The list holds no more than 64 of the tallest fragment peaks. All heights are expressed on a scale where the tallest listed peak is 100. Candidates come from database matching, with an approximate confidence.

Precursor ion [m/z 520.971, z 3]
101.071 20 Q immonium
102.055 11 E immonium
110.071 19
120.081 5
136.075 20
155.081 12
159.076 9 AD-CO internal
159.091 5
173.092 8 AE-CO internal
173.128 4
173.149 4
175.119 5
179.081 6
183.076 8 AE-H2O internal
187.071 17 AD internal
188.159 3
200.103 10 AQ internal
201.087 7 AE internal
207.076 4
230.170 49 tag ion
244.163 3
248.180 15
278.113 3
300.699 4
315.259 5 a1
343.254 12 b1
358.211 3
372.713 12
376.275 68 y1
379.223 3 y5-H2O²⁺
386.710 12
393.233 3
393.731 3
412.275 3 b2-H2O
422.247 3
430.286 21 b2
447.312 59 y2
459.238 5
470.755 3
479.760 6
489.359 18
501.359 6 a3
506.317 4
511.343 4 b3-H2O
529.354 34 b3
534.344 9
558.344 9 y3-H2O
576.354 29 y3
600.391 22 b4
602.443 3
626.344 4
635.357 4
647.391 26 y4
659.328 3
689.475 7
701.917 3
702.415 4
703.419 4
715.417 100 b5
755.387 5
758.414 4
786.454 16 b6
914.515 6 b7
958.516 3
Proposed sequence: (tmt)-LSVADAQAEAK(tmt)
Certainty: very high, 99%
Close rivals: none close
Mods: a TMT 6/10/11-plex tag on the N-terminus and a TMT 6/10/11-plex tag on K11
Share of listed intensity explained: 71%
Backbone bonds with an ion: 10 of 10
Protein's organism: Mus musculus
Precursor neutral mass: 1559.891 Da
Order not fixed by the main ion series: none

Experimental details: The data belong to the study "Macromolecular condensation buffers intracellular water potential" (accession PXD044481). The sample comes from Mus musculus. Conditions of this sample: material: primary lung fibroblasts; tmt channels: control, hypoosmotic, hyperosmotic, low temperature, high temperature (duplicates) mixed in one run. The protease here was trypsin. Which instrument and fragmentation? Q Exactive and HCD.